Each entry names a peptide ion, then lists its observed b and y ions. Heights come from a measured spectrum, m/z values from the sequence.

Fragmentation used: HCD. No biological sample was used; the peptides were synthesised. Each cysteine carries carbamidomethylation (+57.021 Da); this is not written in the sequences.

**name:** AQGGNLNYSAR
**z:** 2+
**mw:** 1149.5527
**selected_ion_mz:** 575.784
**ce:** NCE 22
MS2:
	mass: 175.119 | h: 25 | ion: y1
	mass: 200.103 | h: 478 | ion: b2
	mass: 246.156 | h: 25 | ion: y2
	mass: 257.124 | h: 53 | ion: b3
	mass: 314.146 | h: 18 | ion: b4
	mass: 333.188 | h: 95 | ion: y3
	mass: 419.214 | h: 4 | ion: y7^2
	mass: 428.189 | h: 21 | ion: b5
	mass: 476.236 | h: 41 | ion: y9^2
	mass: 496.251 | h: 97 | ion: y4
	mass: 540.265 | h: 127 | ion: y10^2
	mass: 541.273 | h: 37 | ion: b6
	mass: 610.294 | h: 203 | ion: y5
	mass: 655.316 | h: 18 | ion: b7
	mass: 723.378 | h: 93 | ion: y6
	mass: 818.379 | h: 20 | ion: b8
	mass: 837.421 | h: 54 | ion: y7
	mass: 894.443 | h: 92 | ion: y8
	mass: 905.411 | h: 6 | ion: b9
	mass: 951.464 | h: 999 | ion: y9
	mass: 976.448 | h: 5 | ion: b10

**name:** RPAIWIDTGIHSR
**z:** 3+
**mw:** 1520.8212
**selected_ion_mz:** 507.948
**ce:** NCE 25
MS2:
	mass: 175.119 | h: 28 | ion: y1
	mass: 200.109 | h: 150 | ion: y3^2
	mass: 254.161 | h: 15 | ion: b2
	mass: 256.651 | h: 66 | ion: y4^2
	mass: 262.151 | h: 110 | ion: y2
	mass: 285.161 | h: 128 | ion: y5^2
	mass: 312.684 | h: 197 | ion: b5^2
	mass: 325.198 | h: 31 | ion: b3
	mass: 335.685 | h: 999 | ion: y6^2
	mass: 369.227 | h: 68 | ion: b6^2
	mass: 393.199 | h: 200 | ion: y7^2
	mass: 399.210 | h: 392 | ion: y3
	mass: 426.740 | h: 131 | ion: b7^2
	mass: 438.282 | h: 420 | ion: b4
	mass: 449.741 | h: 120 | ion: y8^2
	mass: 477.264 | h: 112 | ion: b8^2
	mass: 505.775 | h: 44 | ion: b9^2
	mass: 512.294 | h: 149 | ion: y4
	mass: 542.780 | h: 50 | ion: y9^2
	mass: 562.317 | h: 11 | ion: b10^2
	mass: 569.315 | h: 443 | ion: y5
	mass: 599.322 | h: 10 | ion: y10^2
	mass: 624.362 | h: 823 | ion: b5
	mass: 630.846 | h: 63 | ion: b11^2
	mass: 670.363 | h: 329 | ion: y6
	mass: 674.362 | h: 22 | ion: b12^2
	mass: 683.367 | h: 44 | ion: y12^2
	mass: 737.446 | h: 154 | ion: b6
	mass: 785.390 | h: 620 | ion: y7
	mass: 852.473 | h: 429 | ion: b7
	mass: 898.474 | h: 85 | ion: y8
	mass: 953.520 | h: 31 | ion: b8
	mass: 1010.542 | h: 108 | ion: b9
	mass: 1084.553 | h: 16 | ion: y9
	mass: 1123.626 | h: 42 | ion: b10

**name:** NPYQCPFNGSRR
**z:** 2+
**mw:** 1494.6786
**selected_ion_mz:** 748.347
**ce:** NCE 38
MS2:
	mass: 175.119 | h: 999 | ion: y1
	mass: 212.103 | h: 325 | ion: b2
	mass: 375.166 | h: 541 | ion: b3
	mass: 497.238 | h: 99 | ion: y8^2
	mass: 503.225 | h: 120 | ion: b4
	mass: 642.799 | h: 172 | ion: y10^2
	mass: 691.325 | h: 607 | ion: y11^2
	mass: 833.438 | h: 341 | ion: y7
	mass: 993.468 | h: 170 | ion: y8
	mass: 1121.527 | h: 125 | ion: y9
	mass: 1284.590 | h: 147 | ion: y10

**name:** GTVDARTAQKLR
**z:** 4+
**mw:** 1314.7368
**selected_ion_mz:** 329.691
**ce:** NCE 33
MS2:
	mass: 159.076 | h: 153 | ion: b2
	mass: 175.119 | h: 999 | ion: y1
	mass: 288.203 | h: 434 | ion: y2
	mass: 315.198 | h: 47 | ion: y8^3
	mass: 353.540 | h: 35 | ion: y9^3
	mass: 416.298 | h: 258 | ion: y3
	mass: 472.293 | h: 728 | ion: y8^2
	mass: 529.807 | h: 967 | ion: y9^2
	mass: 544.357 | h: 76 | ion: y4
	mass: 615.394 | h: 64 | ion: y5
	mass: 716.441 | h: 107 | ion: y6